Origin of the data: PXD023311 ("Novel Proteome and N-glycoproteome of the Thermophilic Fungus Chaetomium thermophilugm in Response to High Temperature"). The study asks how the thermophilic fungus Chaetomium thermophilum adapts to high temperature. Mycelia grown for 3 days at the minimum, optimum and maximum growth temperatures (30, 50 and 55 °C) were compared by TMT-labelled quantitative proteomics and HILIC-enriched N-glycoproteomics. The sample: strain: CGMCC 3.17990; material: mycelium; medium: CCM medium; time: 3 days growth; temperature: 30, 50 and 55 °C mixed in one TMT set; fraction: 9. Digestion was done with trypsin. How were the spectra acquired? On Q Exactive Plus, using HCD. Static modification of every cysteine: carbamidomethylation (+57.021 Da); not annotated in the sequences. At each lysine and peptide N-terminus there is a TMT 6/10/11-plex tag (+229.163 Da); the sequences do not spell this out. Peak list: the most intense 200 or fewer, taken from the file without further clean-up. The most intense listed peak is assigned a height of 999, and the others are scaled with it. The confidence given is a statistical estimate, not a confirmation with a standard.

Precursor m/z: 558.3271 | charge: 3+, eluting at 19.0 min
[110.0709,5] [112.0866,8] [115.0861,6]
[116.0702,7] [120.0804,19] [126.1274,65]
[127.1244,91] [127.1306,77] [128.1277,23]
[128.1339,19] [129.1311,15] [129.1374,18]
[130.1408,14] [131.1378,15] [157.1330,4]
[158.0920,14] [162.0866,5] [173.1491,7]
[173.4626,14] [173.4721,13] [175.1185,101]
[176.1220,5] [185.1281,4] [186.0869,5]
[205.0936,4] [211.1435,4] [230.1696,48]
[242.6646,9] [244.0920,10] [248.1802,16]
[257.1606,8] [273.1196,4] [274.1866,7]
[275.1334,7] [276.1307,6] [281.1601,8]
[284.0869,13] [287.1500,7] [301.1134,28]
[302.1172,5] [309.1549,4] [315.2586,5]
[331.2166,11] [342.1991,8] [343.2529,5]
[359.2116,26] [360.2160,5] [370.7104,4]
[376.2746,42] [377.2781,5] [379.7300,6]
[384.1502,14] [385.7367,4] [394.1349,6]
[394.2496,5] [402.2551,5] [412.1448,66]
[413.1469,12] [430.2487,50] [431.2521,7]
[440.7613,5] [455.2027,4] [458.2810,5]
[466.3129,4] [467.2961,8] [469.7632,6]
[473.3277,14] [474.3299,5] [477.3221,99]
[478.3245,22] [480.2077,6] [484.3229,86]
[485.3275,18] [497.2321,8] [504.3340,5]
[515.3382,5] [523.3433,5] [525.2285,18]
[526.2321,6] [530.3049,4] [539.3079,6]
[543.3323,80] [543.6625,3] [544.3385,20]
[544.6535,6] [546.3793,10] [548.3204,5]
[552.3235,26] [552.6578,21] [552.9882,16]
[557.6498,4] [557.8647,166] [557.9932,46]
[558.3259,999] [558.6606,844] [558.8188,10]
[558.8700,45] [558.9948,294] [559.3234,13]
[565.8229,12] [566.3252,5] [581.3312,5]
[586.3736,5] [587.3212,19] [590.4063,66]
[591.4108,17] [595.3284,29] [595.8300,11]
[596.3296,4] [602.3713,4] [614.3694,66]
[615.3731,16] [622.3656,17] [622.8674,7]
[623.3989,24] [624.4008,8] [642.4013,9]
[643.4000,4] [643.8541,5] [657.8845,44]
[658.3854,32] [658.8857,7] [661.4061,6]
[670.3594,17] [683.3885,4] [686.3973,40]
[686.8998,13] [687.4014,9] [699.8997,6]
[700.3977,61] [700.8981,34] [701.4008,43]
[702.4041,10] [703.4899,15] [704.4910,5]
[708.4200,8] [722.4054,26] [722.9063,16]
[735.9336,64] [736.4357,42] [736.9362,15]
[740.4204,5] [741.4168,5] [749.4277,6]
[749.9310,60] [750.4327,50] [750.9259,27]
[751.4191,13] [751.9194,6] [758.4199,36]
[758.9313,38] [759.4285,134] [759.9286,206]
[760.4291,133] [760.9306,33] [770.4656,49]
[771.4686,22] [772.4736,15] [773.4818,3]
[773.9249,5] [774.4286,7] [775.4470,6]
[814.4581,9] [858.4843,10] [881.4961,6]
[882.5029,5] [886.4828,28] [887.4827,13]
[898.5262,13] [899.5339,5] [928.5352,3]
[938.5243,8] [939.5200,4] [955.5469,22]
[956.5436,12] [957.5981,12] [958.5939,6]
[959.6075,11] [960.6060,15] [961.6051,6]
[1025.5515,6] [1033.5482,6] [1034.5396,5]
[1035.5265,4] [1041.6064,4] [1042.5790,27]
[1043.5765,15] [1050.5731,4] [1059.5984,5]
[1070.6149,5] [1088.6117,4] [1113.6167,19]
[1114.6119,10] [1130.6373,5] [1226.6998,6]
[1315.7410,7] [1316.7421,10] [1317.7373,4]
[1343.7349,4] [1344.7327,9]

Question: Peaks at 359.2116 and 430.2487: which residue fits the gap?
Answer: The interval measures 71.0371 and matches alanine (A), residue mass 71.0371.

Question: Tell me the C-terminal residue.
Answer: Residue: arginine (R).

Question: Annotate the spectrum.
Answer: 112.0866: immonium R-NH3; 120.0804: immonium F; 126.1274: reporter ion; 127.1244: reporter ion; 127.1306: reporter ion; 128.1277: reporter ion; 128.1339: reporter ion; 129.1311: reporter ion; 129.1374: reporter ion; 130.1408: reporter ion; 131.1378: reporter ion; 157.1330: int. AL-CO; 158.0920: y1-NH3; 175.1185: y1; 176.1220: y1 isotope; 185.1281: int. AL; 186.0869: int. GQ; 211.1435: int. PL; 230.1696: intact tag; 242.6646: y4(2+); 257.1606: y2-NH3; 273.1196: int. SGQ; 274.1866: y2; 331.2166: a1; 359.2116: b1; 360.2160: b1 isotope; 385.7367: y6-NH3(2+); 394.2496: y6(2+); 402.2551: a2; 430.2487: b2; 431.2521: b2 isotope; 458.2810: y7(2+); 466.3129: y4-H2O; 467.2961: y4-NH3; 484.3229: y4; 485.3275: y4 isotope; 515.3382: a3; 530.3049: y9(2+); 543.3323: b3; 544.3385: b3 isotope; 552.3235: prec-H2O(3+); 552.6578: prec-H2O(3+) isotope; 552.9882: prec-H2O(3+) 2nd isotope; 558.3259: prec(3+); 558.6606: prec(3+) isotope; 558.9948: prec(3+) 2nd isotope; 565.8229: y10(2+); 566.3252: y10(2+) isotope; 586.3736: a4; 595.3284: b9(2+); 595.8300: b9(2+) isotope; 596.3296: b9(2+) 2nd isotope; 614.3694: b4; 615.3731: b4 isotope; 622.3656: y11(2+); 622.8674: y11(2+) isotope; 623.3989: y5-NH3; 624.4008: y5-NH3 isotope; 643.8541: b10(2+); 657.8845: y12(2+); 658.3854: y12(2+) isotope; 658.8857: y12(2+) 2nd isotope; 683.3885: b5-H2O; 700.3977: b11(2+); 700.8981: b11(2+) isotope; 701.4008: b11(2+) 2nd isotope; 749.9310: b12(2+); 750.4327: b12(2+) isotope; 758.4199: b6; 770.4656: y6-NH3; 771.4686: y6-NH3 isotope; 772.4736: y6-NH3 2nd isotope; 773.4818: y6-NH3 3rd isotope; 858.4843: a7; 886.4828: b7; 887.4827: b7 isotope; 898.5262: y7-NH3; 899.5339: y7-NH3 isotope; 955.5469: y8-NH3; 956.5436: y8-NH3 isotope; 1033.5482: b8; 1042.5790: y9-NH3; 1043.5765: y9-NH3 isotope; 1059.5984: y9; 1113.6167: y10-NH3; 1114.6119: y10-NH3 isotope; 1130.6373: y10; 1226.6998: y11-NH3

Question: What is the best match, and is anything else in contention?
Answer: EALASGQFRPLVR
Estimated probability: 99%

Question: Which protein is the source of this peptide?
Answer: Elongation factor 3 (CTHT_0030910, G0S468, Chaetomium thermophilum), residues 879 to 891.

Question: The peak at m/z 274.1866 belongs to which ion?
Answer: m/z 274.1866 corresponds to y2, i.e. the last 2 residues (VR), charge 1+.

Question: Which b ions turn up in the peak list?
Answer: b1, b2, b3, b4, b6, b7, b8, b9, b10, b11 and b12.